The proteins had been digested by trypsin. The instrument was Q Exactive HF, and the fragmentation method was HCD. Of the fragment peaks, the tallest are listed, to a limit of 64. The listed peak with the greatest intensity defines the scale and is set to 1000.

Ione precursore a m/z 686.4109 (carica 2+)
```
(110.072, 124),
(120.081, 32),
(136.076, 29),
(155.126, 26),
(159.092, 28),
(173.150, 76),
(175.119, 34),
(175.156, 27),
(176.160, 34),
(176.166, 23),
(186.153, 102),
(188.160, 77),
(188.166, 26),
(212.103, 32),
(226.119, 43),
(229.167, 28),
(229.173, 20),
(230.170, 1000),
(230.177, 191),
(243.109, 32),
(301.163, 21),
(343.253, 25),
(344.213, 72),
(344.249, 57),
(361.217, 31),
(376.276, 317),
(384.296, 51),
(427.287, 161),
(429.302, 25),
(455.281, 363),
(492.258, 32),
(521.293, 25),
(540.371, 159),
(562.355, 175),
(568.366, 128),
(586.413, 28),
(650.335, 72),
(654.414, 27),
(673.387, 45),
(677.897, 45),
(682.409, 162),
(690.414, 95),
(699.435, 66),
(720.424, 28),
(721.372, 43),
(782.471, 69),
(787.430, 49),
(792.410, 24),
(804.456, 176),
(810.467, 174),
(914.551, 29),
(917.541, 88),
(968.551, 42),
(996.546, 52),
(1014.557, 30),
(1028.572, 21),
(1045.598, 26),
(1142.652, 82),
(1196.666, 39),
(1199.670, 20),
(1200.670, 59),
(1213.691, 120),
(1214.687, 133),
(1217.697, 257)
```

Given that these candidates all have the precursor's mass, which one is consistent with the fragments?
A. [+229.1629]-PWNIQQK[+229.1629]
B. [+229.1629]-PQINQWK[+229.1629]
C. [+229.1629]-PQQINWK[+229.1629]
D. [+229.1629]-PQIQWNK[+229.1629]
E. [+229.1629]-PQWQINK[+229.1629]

Which one? B, [+229.1629]-PQINQWK[+229.1629]. Matched ions (b and y): 3 for A, 11 for B, 7 for C, 7 for D and 5 for E.

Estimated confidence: very high, 99%
Interpreted peaks: 159.092 = imm W, 230.170 = whole tag, 376.276 = y1, 427.287 = a2, 455.281 = b2, 540.371 = a3, 562.355 = y2, 568.366 = b3, 654.414 = a4, 673.387 = y3-NH3, 677.897 = p-NH3²⁺, 682.409 = b4, 690.414 = y3, 782.471 = a5, 787.430 = y4-NH3, 804.456 = y4, 810.467 = b5, 917.541 = y5, 968.551 = a6, 996.546 = b6, 1028.572 = y6-NH3, 1045.598 = y6